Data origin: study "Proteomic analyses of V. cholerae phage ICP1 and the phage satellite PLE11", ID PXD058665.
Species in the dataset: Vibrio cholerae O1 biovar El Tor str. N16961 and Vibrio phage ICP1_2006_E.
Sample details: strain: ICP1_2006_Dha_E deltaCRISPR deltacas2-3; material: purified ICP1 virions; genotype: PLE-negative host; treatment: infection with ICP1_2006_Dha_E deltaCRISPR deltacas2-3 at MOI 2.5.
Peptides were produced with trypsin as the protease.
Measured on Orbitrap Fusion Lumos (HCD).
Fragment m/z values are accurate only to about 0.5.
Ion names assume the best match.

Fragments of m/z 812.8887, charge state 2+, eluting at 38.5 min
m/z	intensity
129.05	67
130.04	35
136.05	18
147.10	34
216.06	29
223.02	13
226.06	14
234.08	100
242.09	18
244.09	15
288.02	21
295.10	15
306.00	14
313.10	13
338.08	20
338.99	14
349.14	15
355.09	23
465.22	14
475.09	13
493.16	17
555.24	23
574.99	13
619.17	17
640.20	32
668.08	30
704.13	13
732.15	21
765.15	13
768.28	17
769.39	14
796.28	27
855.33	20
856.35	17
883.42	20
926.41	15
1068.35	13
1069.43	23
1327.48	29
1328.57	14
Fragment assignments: {"147.10": "y1 +K", "234.08": "y2 +S", "349.14": "y3 +N[+0.9840]", "493.16": "y5 +GS", "765.15": "y8 +SAN", "619.17": "b5", "129.05": "y1-H2O", "216.06": "y2-H2O", "475.09": "y5-H2O"}
Peptide candidates: {"M[+15.9949]RDLSLQSANGSN[+0.9840]SK": 0.95}
Elemental formula: C63H109N21O27S; Mass error: +6.5 ppm; Cleavages seen: 6 of 14; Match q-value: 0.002; Stretches of unproven order: M1-S5, L6-Q7, S8-N10, G11-S12